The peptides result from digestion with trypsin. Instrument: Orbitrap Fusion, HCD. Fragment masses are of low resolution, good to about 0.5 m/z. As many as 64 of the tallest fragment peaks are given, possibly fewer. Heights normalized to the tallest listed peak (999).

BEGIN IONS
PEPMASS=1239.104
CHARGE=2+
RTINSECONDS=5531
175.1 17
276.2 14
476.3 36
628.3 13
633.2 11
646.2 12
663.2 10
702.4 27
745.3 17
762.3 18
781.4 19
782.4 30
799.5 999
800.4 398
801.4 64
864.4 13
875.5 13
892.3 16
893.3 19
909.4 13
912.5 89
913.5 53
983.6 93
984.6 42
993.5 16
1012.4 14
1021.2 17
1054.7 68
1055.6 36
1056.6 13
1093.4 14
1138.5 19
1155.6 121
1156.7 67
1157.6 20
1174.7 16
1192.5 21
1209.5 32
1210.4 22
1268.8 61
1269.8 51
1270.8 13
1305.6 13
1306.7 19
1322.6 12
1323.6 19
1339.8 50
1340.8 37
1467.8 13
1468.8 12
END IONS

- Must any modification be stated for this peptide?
  None.

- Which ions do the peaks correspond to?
  276.2 y2, 476.3 y4, 702.4 y6, 745.3 b7-NH3, 782.4 y7-NH3, 799.5 y7, 800.4 y7 M+1, 912.5 y8, 913.5 y8 M+1, 983.6 y9, 984.6 y9 M+1, 1054.7 y10, 1055.6 y10 M+1, 1155.6 y11, 1156.7 y11 M+1, 1192.5 b11-NH3, 1209.5 b11, 1210.4 b11 M+1, 1268.8 y12, 1269.8 y12 M+1, 1322.6 b12, 1339.8 y13, 1340.8 y13 M+1

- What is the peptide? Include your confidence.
  VNCSDNEFTQALTAAIPPESLTR
How sure: 99%

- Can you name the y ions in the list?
  y2, y4, y6, y7, y8, y9, y10, y11, y12 and y13.

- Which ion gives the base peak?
  m/z 799.5: y7, the last 7 residues (PPESLTR), charge 1+.

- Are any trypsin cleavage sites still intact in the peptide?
  There are none.

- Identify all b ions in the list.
  b11 and b12.